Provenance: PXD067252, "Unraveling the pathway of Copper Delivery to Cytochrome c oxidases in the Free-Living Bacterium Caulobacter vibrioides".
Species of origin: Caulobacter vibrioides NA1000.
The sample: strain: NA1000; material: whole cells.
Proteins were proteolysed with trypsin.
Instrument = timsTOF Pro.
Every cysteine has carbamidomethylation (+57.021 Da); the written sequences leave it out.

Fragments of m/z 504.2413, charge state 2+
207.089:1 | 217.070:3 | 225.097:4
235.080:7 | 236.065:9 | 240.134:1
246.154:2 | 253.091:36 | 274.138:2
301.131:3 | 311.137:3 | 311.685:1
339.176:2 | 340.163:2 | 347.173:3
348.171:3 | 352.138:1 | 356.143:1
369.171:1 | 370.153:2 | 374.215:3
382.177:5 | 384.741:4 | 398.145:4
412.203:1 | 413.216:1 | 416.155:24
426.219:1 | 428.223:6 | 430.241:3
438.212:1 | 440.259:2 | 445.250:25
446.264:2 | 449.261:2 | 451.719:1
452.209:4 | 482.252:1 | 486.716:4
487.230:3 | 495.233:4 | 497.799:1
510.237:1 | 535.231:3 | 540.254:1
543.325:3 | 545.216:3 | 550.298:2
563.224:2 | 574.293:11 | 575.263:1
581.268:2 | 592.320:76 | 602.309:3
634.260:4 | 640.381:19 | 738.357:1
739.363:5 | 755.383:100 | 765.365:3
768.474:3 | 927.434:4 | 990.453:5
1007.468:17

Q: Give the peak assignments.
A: y2 = 246.154 | y3 = 374.215 | y4 = 445.250 | y5 = 592.320 | y6 = 755.383 | b2 = 253.091 | b3 = 416.155 | b4 = 563.224 | b5 = 634.260 | y4-NH3 = 428.223 | y6-NH3 = 738.357 | y7-NH3++ = 438.212 | b2-H2O = 235.080 | b3-H2O = 398.145 | b4-H2O = 545.216 | a2 = 225.097 | a4 = 535.231 | precursor-H2O++ = 495.233 | precursor = 1007.468 | internal HY = 301.131 | internal YF = 311.137 | internal FAQ = 347.173 | internal YFA = 382.177 | internal YFAQ = 510.237

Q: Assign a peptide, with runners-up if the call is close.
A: DHYFAQAR (very strong)

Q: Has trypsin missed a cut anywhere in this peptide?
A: No site was missed.